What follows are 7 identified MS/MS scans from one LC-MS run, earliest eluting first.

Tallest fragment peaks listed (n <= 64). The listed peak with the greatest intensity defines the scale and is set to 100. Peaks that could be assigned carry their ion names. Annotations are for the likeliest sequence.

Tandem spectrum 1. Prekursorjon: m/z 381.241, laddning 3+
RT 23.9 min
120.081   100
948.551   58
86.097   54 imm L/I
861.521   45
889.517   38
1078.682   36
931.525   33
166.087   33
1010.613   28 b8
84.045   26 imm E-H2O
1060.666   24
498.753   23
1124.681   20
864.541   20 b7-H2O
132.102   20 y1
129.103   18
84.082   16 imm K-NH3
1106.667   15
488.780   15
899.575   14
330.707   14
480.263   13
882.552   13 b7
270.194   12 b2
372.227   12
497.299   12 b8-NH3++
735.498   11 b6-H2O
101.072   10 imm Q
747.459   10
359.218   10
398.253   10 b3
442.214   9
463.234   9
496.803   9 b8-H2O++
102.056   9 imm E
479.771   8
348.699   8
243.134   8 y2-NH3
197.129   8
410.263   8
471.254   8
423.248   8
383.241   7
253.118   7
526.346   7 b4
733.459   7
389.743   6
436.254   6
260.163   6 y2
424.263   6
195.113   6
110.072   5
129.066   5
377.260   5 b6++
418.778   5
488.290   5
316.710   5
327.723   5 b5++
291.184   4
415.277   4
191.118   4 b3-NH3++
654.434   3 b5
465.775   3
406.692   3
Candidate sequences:
1) RLQKKVEQL, almost certain, 99%

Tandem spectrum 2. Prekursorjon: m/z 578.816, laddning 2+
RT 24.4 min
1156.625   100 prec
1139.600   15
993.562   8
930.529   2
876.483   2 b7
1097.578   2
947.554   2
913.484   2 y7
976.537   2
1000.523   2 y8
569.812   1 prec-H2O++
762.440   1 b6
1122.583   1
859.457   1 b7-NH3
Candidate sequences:
1) RSSKFRNVY, highly likely, 90%

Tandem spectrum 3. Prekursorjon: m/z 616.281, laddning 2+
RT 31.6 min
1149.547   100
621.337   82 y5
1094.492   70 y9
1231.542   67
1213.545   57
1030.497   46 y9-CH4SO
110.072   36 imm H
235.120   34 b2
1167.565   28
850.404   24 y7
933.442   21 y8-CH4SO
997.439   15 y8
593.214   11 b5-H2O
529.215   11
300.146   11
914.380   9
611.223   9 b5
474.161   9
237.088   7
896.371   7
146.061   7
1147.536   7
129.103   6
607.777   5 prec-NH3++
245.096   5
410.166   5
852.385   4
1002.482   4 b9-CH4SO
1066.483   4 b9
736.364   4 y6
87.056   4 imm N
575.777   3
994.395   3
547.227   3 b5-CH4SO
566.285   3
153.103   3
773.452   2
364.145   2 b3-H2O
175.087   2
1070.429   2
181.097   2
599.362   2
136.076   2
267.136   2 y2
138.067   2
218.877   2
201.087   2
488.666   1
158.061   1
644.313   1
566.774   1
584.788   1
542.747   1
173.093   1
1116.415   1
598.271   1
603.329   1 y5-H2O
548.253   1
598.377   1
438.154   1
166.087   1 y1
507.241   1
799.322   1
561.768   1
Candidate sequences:
1) HPM[+15.9949]NDPTRTF, almost certain, 99%

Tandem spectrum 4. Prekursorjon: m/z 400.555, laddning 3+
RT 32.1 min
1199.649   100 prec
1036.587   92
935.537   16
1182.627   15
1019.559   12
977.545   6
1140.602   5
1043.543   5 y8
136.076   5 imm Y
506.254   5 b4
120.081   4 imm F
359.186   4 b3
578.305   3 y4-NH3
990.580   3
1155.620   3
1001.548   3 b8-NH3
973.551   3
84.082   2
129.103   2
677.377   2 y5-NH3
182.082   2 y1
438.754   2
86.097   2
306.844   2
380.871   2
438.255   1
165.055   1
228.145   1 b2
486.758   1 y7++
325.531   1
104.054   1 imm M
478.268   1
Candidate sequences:
1) RAMFVRRTY, highly likely, 90%

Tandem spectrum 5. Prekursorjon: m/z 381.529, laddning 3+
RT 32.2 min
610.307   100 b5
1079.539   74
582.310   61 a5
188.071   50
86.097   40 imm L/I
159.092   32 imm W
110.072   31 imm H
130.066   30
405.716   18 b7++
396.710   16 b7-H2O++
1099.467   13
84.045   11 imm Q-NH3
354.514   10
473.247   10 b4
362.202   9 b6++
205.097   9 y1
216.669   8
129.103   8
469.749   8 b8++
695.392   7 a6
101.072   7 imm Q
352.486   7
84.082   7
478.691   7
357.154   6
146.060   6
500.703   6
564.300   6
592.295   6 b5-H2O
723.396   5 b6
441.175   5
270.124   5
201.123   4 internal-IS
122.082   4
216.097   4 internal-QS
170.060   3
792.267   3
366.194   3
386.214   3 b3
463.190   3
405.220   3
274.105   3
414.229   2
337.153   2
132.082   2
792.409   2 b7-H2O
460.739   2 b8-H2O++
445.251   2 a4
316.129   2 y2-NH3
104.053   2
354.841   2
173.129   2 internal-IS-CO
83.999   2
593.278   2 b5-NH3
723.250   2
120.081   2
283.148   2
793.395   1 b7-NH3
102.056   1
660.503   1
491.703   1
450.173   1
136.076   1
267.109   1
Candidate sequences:
1) RTQSHISQW, almost certain, 99%

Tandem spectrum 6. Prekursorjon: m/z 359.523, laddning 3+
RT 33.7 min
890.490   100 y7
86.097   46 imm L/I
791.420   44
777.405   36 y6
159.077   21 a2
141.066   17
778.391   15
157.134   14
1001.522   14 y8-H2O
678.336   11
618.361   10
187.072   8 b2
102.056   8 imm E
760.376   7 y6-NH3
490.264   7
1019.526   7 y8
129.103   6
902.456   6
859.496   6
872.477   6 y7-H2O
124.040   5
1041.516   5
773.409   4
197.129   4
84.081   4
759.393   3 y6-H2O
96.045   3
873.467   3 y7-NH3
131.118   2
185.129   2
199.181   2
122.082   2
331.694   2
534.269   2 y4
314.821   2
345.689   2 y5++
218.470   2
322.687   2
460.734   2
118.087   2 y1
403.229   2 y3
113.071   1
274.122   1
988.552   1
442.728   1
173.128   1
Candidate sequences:
1) GEISRMREV, almost certain, 99%

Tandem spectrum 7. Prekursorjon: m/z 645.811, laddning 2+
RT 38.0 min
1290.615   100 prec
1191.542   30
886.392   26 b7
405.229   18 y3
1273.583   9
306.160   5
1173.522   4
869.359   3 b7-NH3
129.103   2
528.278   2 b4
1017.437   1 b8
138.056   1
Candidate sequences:
1) REIENEDMRV, highly likely, 90%

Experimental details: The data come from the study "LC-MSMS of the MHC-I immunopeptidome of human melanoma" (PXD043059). The material is from Homo sapiens. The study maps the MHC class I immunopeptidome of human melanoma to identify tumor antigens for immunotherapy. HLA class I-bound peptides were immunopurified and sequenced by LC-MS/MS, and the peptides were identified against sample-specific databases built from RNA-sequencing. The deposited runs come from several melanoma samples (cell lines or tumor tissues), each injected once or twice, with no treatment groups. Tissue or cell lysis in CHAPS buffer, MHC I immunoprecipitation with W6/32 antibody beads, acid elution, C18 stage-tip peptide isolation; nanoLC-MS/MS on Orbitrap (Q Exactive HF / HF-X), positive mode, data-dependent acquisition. Conditions of this sample: extract: MHC class I immunoprecipitated peptides. Peptides analyzed as is, no protease digest.